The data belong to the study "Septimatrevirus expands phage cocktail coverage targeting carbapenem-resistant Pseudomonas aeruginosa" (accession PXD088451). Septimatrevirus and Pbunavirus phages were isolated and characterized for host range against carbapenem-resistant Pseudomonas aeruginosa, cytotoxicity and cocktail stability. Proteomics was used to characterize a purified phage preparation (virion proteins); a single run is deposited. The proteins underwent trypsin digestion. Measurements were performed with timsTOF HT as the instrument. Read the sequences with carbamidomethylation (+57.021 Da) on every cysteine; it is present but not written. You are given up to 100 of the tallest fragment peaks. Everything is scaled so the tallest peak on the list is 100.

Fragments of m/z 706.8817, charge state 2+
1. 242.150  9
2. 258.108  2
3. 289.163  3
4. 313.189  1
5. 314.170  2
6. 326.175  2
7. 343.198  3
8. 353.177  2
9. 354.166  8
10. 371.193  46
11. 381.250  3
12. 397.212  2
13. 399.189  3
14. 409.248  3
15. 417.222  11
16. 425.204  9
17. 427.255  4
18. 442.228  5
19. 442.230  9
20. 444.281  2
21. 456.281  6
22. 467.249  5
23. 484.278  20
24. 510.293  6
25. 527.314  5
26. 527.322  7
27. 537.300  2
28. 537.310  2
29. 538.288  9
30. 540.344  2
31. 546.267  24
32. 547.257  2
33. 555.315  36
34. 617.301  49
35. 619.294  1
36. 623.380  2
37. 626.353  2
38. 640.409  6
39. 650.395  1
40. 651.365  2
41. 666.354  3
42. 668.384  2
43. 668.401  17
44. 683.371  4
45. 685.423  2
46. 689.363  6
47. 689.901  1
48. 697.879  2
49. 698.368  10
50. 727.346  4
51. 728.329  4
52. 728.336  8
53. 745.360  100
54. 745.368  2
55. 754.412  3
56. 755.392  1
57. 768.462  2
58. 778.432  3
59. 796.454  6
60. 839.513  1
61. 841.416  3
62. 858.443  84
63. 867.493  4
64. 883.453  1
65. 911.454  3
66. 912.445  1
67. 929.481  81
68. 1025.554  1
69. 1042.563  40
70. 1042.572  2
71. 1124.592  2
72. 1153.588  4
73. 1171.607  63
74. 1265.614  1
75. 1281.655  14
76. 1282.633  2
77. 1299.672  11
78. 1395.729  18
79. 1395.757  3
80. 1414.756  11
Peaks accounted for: 289.163: y2+ +NR | 417.222: y3+ +Q | 546.267: y4+ +E | 617.301: y5+ +A | 745.360: y6+ +Q | 858.443: y7+ +I | 929.481: y8+ +A | 1042.563: y9+ +L | 1171.607: y10+ +E | 1299.672: y11+ +Q | 242.150: b2+ +LQ | 371.193: b3+ +E | 484.278: b4+ +L | 555.315: b5+ +A | 668.401: b6+ +I | 796.454: b7+ +Q | 867.493: b8+ +A | 1124.592: b10+ +EQ | 727.346: y6-H2O+ | 728.329: y6-NH3+ | 841.416: y7-NH3+ | 1153.588: y10-H2O+ | 1281.655: y11-H2O+ | 1282.633: y11-NH3+ | 354.166: b3-NH3+ | 467.249: b4-NH3+ | 537.300: b5-H2O+ | 538.288: b5-NH3+ | 650.395: b6-H2O+ | 651.365: b6-NH3+ | 343.198: a3+ | 456.281: a4+ | 527.322: a5+ | 768.462: a7+ | 697.879: parent-H2O++ | 698.368: parent-NH3++ | 258.108: int QE | 313.189: int AIQ | 314.170: int ELA | 427.255: int ELAI | 442.230: int QELA
Top candidate: LQELAIQAEQNR, very high, 99%
Elemental formula: C59H101N19O21
Calculated monoisotopic mass: 1411.7419 Da
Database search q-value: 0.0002
Protein: Holin (A0A6M4B9V0)
Protein positions: 71-82